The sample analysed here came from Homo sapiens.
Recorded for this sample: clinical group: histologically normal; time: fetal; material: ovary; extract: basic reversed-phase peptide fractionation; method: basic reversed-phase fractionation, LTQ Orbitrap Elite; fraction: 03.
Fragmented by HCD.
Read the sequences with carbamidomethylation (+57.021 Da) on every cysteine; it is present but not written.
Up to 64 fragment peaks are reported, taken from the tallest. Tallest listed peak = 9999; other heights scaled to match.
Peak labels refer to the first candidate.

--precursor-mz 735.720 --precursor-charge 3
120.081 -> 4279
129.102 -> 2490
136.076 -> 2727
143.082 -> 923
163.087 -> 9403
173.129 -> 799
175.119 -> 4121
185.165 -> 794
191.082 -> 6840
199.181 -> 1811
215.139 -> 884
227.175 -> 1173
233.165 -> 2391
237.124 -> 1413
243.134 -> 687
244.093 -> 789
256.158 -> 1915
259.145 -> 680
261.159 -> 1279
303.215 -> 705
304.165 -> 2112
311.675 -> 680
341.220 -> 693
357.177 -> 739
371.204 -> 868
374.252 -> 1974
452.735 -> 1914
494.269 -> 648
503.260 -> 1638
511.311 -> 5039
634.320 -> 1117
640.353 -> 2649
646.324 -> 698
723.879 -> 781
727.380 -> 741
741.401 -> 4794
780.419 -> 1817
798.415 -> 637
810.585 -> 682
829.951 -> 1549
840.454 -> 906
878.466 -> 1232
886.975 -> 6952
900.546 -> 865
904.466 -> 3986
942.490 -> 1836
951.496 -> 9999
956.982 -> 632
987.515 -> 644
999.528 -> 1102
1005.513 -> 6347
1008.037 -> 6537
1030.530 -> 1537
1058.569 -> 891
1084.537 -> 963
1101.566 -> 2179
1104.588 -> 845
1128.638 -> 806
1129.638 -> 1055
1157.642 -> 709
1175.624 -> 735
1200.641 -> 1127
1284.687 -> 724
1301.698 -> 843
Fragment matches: 175.119 [y1]; 303.215 [y2]; 374.252 [y3]; 511.311 [y4]; 256.158 [y4^2+]; 640.353 [y5]; 741.401 [y6]; 371.204 [y6^2+]; 904.466 [y7]; 452.735 [y7^2+]; 1005.513 [y8]; 503.260 [y8^2+]; 1104.588 [y9]; 1175.624 [y10]; 723.879 [y12^2+]; 780.419 [y13^2+]; 829.951 [y14^2+]; 886.975 [y15^2+]; 951.496 [y16^2+]; 1008.037 [y17^2+]; 191.082 [b1]; 304.165 [b2]; 646.324 [b5]; 1030.530 [b8]; 1101.566 [b9]; 1200.641 [b10]; 1301.698 [b11]; 311.675 [y5-H2O^2+]; 878.466 [y15-NH3^2+]; 942.490 [y16-H2O^2+]; 999.528 [y17-NH3^2+]; 1084.537 [b9-NH3]; 163.087 [a1]; 215.139 [internal LE-CO]; 243.134 [internal LE]; 244.093 [internal EN]; 357.177 [internal LEN]; 120.081 [immonium F]; 136.076 [immonium Y]
Assignment: (+43.01)-FLENVIRDAVTYTEHAKR, very strong, 99%
Chemical formula: C97H153N29O30 | Matched intensity: 81% | Species: Homo sapiens | Stretches of unproven order: R7-D8